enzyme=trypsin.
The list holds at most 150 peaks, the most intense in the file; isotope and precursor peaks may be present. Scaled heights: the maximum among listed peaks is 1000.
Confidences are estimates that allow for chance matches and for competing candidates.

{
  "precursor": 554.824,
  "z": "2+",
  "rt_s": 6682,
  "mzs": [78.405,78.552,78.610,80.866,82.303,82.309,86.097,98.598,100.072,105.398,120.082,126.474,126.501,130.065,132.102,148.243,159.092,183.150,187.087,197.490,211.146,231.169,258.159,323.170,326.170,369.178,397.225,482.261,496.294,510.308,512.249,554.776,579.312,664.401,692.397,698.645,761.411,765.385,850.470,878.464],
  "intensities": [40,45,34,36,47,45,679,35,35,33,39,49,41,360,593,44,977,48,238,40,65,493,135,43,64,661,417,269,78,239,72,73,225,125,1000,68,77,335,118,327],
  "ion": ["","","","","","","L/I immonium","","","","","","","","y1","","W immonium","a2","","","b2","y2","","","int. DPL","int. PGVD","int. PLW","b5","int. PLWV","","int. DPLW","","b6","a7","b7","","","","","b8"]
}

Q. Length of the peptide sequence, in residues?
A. 10 residues long.

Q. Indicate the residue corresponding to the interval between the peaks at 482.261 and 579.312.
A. Gap of 97.051 observed, consistent with residue mass 97.053 for proline (P).

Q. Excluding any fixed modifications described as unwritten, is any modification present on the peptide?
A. No, there is none to report.

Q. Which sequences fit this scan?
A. IPGVDPLWVL
How sure: 0.99

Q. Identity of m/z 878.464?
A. That peak, m/z 878.464, is b8: the first 8 residues (IPGVDPLW), charge 1+.